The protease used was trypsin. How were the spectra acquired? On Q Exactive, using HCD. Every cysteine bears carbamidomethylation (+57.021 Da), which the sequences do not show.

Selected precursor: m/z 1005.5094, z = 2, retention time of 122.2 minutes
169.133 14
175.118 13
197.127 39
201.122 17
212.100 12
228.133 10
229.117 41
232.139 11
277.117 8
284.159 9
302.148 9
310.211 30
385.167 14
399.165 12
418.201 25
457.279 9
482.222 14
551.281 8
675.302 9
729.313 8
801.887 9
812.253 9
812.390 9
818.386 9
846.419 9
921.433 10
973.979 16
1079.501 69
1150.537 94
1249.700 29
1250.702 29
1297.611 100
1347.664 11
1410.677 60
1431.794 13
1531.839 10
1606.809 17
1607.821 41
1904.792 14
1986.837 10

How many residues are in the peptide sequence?
Length: 19 residues.

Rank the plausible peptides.
VKSSPTLFAGTFVQEGEGR (prob. 90%)

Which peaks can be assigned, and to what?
[(1297.611, "y12"), (1150.537, "y11"), (1079.501, "y10"), (1410.677, "y13"), (418.201, "y4"), (175.118, "y1"), (232.139, "y2"), (921.433, "y8"), (228.133, "int(VQ)"), (675.302, "y6")]

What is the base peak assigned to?
m/z 1297.611 is y12: the last 12 residues (FAGTFVQEGEGR), charge 1+.

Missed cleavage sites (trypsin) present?
It contains 1, located after K2.

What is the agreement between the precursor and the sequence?
The expected m/z is 1005.5182, making the error -8.7 ppm.

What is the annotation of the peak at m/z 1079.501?
For m/z 1079.501, the assignment is y10: the last 10 residues (GTFVQEGEGR), charge 1+.